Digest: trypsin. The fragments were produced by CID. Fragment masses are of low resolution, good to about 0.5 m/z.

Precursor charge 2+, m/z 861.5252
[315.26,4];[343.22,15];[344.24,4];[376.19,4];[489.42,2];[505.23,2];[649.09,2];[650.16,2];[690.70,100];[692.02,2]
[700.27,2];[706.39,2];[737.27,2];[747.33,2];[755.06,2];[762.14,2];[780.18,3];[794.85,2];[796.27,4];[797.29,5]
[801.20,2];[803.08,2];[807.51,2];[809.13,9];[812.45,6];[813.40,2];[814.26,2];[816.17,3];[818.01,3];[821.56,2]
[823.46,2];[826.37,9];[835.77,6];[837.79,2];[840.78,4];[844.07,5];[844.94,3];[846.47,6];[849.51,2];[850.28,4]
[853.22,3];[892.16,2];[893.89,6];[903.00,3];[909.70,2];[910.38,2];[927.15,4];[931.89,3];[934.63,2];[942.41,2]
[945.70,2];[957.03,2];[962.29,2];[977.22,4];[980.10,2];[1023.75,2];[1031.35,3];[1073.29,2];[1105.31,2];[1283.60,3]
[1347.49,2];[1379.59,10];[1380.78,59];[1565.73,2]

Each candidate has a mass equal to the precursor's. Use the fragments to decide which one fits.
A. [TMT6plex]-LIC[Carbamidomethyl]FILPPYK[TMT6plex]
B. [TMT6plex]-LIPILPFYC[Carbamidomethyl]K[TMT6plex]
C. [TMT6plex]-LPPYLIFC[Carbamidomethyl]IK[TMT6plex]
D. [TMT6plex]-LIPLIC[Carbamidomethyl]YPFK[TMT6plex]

Option C. Count of matched b and y ions: 5 for A, 6 for B, 11 for C and 4 for D.

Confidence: 99%
Annotated peaks:
376.19	y1
649.09	y3
796.27	y4
1379.59	y9
690.70	y9++
343.22	b1
315.26	a1